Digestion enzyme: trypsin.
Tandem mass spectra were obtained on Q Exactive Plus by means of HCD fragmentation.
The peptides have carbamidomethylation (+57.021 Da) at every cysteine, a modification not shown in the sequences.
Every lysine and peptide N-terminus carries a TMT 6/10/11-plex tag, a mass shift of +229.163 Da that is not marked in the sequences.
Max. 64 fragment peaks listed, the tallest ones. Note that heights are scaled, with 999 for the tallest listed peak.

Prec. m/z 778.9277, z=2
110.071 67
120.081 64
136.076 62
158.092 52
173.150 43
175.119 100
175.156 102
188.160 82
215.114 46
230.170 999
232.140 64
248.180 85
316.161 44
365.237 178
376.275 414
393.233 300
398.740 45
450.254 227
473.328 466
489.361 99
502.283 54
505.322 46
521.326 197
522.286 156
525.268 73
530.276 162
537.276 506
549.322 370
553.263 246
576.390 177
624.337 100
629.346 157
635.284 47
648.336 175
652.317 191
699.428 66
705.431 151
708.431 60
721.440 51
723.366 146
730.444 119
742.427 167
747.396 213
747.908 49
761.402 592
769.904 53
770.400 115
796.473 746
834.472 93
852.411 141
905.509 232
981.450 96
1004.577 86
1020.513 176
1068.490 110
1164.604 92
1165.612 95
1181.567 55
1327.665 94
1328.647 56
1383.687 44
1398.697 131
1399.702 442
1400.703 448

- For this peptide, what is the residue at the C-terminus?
  Lysine, written K.

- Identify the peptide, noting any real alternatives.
  YCVAEESLK
Confidence: 0.90

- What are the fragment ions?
  136.076 Imm-Y, 230.170 intact tag, 365.237 a1, 376.275 y1, 393.233 b1, 489.361 y2, 525.268 a2, 553.263 b2, 576.390 y3, 624.337 a3, 705.431 y4, 723.366 b4, 770.400 precursor-NH3^2, 834.472 y5, 852.411 b5, 905.509 y6, 981.450 b6, 1004.577 y7, 1068.490 b7, 1164.604 y8, 1165.612 y8 13C, 1181.567 b8

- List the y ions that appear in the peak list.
  y1, y2, y3, y4, y5, y6, y7 and y8.

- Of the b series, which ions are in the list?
  b1, b2, b4, b5, b6, b7 and b8.